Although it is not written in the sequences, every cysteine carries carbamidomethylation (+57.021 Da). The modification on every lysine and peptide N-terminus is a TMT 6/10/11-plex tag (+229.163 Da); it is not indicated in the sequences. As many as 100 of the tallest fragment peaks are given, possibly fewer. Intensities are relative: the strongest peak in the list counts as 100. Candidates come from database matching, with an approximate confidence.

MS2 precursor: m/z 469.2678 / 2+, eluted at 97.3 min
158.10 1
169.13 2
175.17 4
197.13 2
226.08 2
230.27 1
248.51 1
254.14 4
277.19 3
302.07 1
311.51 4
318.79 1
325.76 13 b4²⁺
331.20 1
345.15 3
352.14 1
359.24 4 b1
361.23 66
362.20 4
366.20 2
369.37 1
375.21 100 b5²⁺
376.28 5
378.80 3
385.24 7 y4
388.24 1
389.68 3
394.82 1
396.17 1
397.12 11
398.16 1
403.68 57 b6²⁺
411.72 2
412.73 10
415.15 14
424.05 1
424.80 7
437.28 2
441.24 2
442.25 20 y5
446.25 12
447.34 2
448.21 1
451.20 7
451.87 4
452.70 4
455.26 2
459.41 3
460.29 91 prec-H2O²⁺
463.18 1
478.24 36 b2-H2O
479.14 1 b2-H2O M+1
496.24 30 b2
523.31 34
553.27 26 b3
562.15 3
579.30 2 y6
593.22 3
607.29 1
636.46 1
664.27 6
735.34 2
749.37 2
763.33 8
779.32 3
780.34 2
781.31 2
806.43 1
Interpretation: EHGPVGL
Conf.: high
Formula: C39[13C]4H69N10[15N]O12 | Calculated mass: 936.5232 Da | Precursor mass error: -2.3 ppm | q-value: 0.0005 | Precursor neutral mass: 936.521 Da | Specificity: one end was not made by the enzyme | Residues the ladder does not order: none

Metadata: The material is from Rattus norvegicus. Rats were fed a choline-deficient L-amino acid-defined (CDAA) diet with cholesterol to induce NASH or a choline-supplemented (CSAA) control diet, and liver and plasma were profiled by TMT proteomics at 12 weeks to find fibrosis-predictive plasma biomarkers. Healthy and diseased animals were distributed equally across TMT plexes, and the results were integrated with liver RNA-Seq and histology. Experimental condition: strain: Han Wistar (RjHan:WI); time: 12 weeks on diet; diet: CDAA and CSAA animals mixed in one TMT plex. The proteins had been digested by trypsin. Instrument: Orbitrap Fusion Lumos, CID. Low-resolution MS/MS; allow 0.5 m/z on fragment masses.